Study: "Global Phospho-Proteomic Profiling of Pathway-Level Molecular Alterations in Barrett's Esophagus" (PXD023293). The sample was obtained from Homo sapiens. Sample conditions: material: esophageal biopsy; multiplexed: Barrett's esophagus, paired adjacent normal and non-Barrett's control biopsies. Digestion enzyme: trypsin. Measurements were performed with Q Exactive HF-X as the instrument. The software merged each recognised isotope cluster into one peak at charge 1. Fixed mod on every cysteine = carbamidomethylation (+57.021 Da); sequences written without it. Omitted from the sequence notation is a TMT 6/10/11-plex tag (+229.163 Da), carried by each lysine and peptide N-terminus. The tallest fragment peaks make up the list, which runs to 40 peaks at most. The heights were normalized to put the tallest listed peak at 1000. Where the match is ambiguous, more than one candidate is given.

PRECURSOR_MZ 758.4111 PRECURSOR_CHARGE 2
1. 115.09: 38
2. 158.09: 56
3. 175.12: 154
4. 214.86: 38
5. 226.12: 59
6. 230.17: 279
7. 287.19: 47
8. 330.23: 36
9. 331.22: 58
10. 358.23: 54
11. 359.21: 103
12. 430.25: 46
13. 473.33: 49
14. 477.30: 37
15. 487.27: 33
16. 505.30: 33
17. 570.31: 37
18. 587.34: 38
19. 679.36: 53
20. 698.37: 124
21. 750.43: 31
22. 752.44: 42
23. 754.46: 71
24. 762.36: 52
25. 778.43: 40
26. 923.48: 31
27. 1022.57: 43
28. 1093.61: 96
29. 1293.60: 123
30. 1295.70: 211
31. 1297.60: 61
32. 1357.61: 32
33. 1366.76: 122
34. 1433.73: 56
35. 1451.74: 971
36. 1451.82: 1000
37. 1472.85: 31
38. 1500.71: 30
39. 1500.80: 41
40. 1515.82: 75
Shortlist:
1. EAGM(+15.99)QPQLQIR (confidence 90%)
Modifications: oxidation on M4
Chemical formula: C61[13C]4H111N18[15N]O20S
Error: -0.1 ppm
Cleavages seen: 5 of 10
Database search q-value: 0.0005
Organism: Homo sapiens
Precursor neutral mass: 1514.808 Da
Residues the ladder does not order: M4-Q5, P6-I10
Fragment ions: cleaved tag 230.17, y1 175.12, b5-CH4SO 698.37, b1 359.21, y10-CH4SO 1093.61, y6 754.46, a1 331.22, y1-NH3 158.09, b5 762.36, b2 430.25, y9-CH4SO 1022.57, b4-CH4SO 570.31, b3 487.27, b7-CH4SO 923.48